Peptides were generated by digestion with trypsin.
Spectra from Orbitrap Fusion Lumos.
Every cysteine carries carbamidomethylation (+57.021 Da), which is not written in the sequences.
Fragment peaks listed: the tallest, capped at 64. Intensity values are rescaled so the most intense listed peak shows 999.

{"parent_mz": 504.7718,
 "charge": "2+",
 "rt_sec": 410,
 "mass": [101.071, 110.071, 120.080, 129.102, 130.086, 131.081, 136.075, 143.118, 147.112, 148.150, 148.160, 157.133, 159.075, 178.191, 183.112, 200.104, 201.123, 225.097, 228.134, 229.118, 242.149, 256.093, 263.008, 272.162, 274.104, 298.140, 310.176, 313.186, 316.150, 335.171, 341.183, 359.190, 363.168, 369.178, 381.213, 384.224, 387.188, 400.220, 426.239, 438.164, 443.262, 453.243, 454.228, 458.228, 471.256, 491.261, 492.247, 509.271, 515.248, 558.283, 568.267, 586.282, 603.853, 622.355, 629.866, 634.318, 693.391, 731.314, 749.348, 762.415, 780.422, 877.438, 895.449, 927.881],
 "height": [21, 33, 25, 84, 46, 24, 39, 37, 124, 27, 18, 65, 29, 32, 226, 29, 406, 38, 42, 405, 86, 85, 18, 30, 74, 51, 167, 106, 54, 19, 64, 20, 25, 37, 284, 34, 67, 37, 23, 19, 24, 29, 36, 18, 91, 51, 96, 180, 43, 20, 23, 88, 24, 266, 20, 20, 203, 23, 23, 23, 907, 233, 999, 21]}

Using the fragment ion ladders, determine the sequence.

A precursor at m/z 504.7718 with charge 2+ means a neutral mass of 1007.529 Da.

Here is the y series, read from the C-terminus and starting from water plus a proton (19.018):
y1 147.112: +128.094 = K
y2 310.176: +163.064 = Y
y3 381.213: +71.037 = A
y4 509.271: +128.058 = Q
y5 622.355: +113.084 = L/I
y6 693.391: +71.036 = A
y7 780.422: +87.031 = S
y8 895.449: +115.027 = D
From the final y ion to the whole peptide (MH+): 113.09 = L/I

b ladder (N-terminus first), start = proton (1.007):
b2 229.118: +228.111 = perhaps D + L/I, or E + V, or M + P (order unknown)
b3 316.150: +87.032 = S
b4 387.188: +71.038 = A

The matching peptide is IDSALQAYK; 1007.529 Da is its calculated mass. Caveat: nothing in these steps tells L from I.

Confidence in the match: very high
Peak annotations: [(101.07, "imm(Q)"), (129.10, "y1-H2O"), (130.09, "y1-NH3"), (131.08, "internal SA-CO"), (136.08, "imm(Y)"), (147.11, "y1"), (159.08, "internal SA"), (200.10, "internal QA"), (201.12, "a2"), (229.12, "b2"), (242.15, "internal LQ"), (256.09, "internal DSA-H2O"), (272.16, "internal SAL"), (274.10, "internal DSA"), (298.14, "b3-H2O"), (310.18, "y2"), (313.19, "internal ALQ"), (316.15, "b3"), (359.19, "a4"), (363.17, "internal QAY"), (369.18, "b4-H2O"), (381.21, "y3"), (384.22, "internal ALQA"), (387.19, "b4"), (400.22, "internal SALQ"), (491.26, "y4-H2O"), (492.25, "y4-NH3"), (509.27, "y4"), (622.36, "y5"), (693.39, "y6"), (762.42, "y7-H2O"), (780.42, "y7"), (877.44, "y8-H2O"), (895.45, "y8")]